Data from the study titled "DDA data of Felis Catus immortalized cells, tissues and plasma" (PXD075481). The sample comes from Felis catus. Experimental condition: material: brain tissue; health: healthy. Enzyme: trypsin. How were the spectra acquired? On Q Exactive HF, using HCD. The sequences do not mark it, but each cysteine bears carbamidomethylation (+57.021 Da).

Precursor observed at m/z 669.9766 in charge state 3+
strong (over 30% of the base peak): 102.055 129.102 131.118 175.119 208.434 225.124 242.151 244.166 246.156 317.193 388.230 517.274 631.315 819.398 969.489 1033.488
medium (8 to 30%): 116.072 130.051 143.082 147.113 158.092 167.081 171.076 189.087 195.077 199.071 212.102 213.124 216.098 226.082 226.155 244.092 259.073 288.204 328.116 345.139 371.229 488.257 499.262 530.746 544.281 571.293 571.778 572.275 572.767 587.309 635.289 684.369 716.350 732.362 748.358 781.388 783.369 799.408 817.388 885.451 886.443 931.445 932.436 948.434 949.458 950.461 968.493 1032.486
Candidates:
1) KLEESETNEESTNEAAAR 99%
PTMs: none
Formula: C79H130N24O37
Theoretical neutral mass: 2006.9029 Da
Matched intensity: 44%
Bond coverage: 14 of 17
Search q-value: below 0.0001
Peak assignments:
102.06: imm(E)
158.09: y1-NH3
175.12: y1
246.16: y2
317.19: y3
345.14: internal ETN
371.23: b3
388.23: y4
499.26: y5-H2O
517.27: y5
530.75: b9(2+)
587.31: b5
631.32: y6
716.35: b6
732.36: y7
817.39: b7
819.40: y8
931.45: b8
948.43: y9